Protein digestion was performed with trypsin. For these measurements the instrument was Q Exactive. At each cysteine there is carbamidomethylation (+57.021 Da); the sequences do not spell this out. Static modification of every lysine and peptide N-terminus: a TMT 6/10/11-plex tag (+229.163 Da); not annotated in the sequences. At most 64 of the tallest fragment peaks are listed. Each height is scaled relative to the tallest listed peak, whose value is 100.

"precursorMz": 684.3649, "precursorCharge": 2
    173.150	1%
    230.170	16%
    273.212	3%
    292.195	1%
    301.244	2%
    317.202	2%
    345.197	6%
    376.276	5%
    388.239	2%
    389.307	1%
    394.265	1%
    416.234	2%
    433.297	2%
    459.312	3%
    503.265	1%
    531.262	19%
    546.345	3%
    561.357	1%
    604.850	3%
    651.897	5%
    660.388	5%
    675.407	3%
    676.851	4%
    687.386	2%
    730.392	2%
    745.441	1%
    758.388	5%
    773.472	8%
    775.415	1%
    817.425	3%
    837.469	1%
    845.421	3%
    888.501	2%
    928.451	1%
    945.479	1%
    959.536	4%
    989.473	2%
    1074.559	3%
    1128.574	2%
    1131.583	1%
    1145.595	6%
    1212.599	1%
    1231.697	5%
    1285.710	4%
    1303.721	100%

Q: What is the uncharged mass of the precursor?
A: 1366.715 Da, from (m/z − 1.00728) × 2.

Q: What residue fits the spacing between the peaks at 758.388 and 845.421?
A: gap=87.033; residue=serine (S); residue mass=87.032

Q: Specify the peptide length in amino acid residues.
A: 8 residues in total.

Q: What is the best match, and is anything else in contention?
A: DADINSM(+15.99)K 0.99

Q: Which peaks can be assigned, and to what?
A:
whole tag: 230.170
a1+: 317.202
b1+: 345.197
y1+: 376.276
a2+: 388.239
b2+: 416.234
y2-CH4SO+: 459.312
a3+: 503.265
b3+: 531.262
y3-CH4SO+: 546.345
y4-CH4SO+: 660.388
a5+: 730.392
b5+: 758.388
y5-CH4SO+: 773.472
a6+: 817.425
y5+: 837.469
b6+: 845.421
y6-CH4SO+: 888.501
b7-CH4SO+: 928.451
y7-CH4SO+: 959.536

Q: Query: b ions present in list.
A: b1, b2, b3, b5 and b6.